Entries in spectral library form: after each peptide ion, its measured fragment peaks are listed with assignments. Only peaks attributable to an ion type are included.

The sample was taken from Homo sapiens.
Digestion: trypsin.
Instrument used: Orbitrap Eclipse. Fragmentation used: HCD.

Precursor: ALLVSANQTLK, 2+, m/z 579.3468
129.1021 117 y(1)-H2O
147.1121 113 y(1)
157.1330 490 a(2)
185.1283 578 b(2)
298.2149 274 b(3)
603.3428 77 y(5)
674.3820 104 y(6)
761.4113 999 y(7)
860.4846 492 y(8)
973.5641 280 y(9)
ID confidence: 0.99

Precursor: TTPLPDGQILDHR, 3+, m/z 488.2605
175.1076 479 a(2)
203.1022 401 b(2)
312.1772 999 y(2)
342.2021 199 internal ILD
419.7276 200 y(7)^2
427.2045 189 y(3)
525.7688 777 y(9)^2
540.2886 416 y(4)
653.3702 201 y(5)
838.4490 409 y(7)
953.4857 193 y(8)
1050.5327 660 y(9)
ID confidence: 0.99